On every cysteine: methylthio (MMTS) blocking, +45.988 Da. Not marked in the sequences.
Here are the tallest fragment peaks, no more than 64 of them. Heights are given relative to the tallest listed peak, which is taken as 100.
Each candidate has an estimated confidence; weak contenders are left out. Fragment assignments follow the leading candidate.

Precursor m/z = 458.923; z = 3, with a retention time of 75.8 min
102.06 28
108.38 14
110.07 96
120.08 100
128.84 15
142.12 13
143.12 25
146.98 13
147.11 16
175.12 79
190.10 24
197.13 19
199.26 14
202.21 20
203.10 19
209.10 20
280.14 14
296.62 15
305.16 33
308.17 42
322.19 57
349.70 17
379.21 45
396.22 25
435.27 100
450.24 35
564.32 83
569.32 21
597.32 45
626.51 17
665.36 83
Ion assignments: y1+ (175.12) | y2+ (322.19) | y3+ (435.27) | y4+ (564.32) | y5+ (665.36) | b3+ (308.17) | b4+ (379.21) | b5+ (450.24) | b6+ (597.32) | y2-NH3+ (305.16) | a2+ (143.12) | a6+ (569.32) | int HA (209.10) | int HAA (280.14) | Imm-E (102.06) | Imm-H (110.07) | Imm-F (120.08)
Candidates:
- GIHAAFLTEIFR (confidence 99%)
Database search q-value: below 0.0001
Taxon: Diaphorina citri

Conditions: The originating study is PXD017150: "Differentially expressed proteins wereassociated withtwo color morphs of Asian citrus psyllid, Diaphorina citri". Sample organism: Diaphorina citri. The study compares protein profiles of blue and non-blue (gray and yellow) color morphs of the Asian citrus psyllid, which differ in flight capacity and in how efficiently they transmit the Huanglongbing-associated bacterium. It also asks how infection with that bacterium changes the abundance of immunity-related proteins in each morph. The digest was prepared with trypsin. Instrument for these spectra: Q Exactive.